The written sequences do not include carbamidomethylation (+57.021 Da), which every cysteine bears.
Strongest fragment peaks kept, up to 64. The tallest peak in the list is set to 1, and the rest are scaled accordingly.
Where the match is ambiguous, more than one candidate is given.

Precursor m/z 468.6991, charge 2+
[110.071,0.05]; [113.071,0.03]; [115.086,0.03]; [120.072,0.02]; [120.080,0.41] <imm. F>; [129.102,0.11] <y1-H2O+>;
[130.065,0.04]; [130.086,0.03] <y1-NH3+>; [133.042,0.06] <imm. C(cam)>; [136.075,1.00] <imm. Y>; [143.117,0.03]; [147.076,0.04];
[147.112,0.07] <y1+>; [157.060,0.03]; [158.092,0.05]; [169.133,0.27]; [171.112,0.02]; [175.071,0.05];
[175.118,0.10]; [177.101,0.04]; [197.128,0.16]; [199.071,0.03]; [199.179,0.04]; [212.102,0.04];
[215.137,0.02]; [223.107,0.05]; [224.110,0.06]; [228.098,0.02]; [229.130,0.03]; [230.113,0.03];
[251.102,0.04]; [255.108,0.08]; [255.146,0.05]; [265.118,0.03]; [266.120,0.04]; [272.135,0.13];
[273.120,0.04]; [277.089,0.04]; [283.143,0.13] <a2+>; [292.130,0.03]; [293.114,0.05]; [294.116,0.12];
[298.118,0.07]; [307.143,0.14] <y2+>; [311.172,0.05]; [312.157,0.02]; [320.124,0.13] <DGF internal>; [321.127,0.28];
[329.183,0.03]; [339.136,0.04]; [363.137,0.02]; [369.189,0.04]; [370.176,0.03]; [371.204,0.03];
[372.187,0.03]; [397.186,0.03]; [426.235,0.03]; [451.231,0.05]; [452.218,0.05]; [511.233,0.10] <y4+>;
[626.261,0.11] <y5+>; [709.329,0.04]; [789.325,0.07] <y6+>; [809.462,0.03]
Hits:
1. FYDGFCK [95%]
Formula: C44H57N9O12S
Calculated monoisotopic mass: 935.3847 Da
Intensity explained: 45%
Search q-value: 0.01
From protein: Probable alpha,alpha-trehalose-phosphate synthase [UDP-forming] 7 (TPS7, Q9LMI0)
Position in protein: 143-149
Precursor neutral mass: 935.384 Da
Stretches of unproven order: G4-F5

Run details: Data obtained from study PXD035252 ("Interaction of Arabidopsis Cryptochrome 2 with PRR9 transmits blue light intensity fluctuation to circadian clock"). Sampled organism(s): Arabidopsis thaliana. Digestion: trypsin. The instrument in this experiment was Orbitrap Fusion Lumos; ions were fragmented by HCD.